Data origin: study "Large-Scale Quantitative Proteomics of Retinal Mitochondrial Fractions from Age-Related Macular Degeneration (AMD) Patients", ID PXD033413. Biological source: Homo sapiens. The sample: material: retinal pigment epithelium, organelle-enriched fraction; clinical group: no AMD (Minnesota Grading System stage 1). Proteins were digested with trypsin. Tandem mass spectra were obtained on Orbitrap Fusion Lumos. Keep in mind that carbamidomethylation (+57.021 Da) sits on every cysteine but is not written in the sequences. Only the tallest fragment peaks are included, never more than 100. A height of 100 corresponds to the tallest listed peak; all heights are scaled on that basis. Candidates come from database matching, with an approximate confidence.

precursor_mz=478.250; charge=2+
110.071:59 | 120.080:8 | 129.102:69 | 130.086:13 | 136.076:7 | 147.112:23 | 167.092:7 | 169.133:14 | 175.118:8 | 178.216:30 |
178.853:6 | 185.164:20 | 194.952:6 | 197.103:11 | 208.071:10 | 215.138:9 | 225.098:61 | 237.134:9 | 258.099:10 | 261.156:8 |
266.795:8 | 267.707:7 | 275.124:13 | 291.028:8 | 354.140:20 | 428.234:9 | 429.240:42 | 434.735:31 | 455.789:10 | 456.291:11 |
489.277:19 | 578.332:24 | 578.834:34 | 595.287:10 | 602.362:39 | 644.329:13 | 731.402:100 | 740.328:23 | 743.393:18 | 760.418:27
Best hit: SHELSNLR (99%)
Intensity explained: 41%
Bonds covered: 5 of 7
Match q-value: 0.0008
From protein: Golgin subfamily A member 5 (GOLGA5, Q8TBA6)
Protein positions: 221-228
Species: Homo sapiens
Observed mass: 954.485 Da
Order not shown by the fragments: S5-L7
Marked peaks: 175.118 [y1]; 489.277 [y4]; 602.362 [y5]; 731.402 [y6]; 434.735 [y7++]; 225.098 [b2]; 354.140 [b3]; 197.103 [a2]; 110.071 [imm(H)]